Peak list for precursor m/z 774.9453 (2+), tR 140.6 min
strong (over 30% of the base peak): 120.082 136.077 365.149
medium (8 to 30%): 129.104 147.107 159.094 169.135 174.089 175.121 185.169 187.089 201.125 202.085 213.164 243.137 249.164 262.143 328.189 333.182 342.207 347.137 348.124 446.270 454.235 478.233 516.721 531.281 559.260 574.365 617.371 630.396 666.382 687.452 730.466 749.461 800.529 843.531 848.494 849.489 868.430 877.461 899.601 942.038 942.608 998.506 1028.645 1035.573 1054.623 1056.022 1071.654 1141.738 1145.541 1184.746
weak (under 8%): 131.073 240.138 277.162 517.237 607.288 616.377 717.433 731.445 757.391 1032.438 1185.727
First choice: NSYLEVLLK[Carbamyl]LADK - 0.90
Modifications: carbamylation on K9
Calculated monoisotopic mass: 1547.8559 Da
Mass error: +13.0 ppm
Matched intensity: 46%
Bonds covered: 10 of 12
Protein: Protein disulfide-isomerase A6 (PDIA6, Q15084)
Residues: 314-326
Protein's organism: Homo sapiens
Residues whose order the peaks leave open: N1-S2, D12-K13
Annotated peaks: 129.104 -> y1-H2O, 136.077 -> Y immonium, 174.089 -> a2, 202.085 -> b2, 262.143 -> y2, 333.182 -> y3, 342.207 -> internal LEV, 347.137 -> b3-H2O, 348.124 -> b3-NH3, 365.149 -> b3, 446.270 -> y4, 478.233 -> b4, 607.288 -> b5, 617.371 -> y5, 730.466 -> y6, 843.531 -> y7, 942.608 -> y8, 1054.623 -> y9-NH3, 1071.654 -> y9, 1184.746 -> y10

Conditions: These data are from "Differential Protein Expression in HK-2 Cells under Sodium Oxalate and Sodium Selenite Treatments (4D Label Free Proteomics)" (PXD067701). The sample originates from Homo sapiens. Sample conditions: strain: HK-2; material: cells. The peptides come from proteins digested with trypsin. How were the spectra acquired? On Q Exactive, using HCD.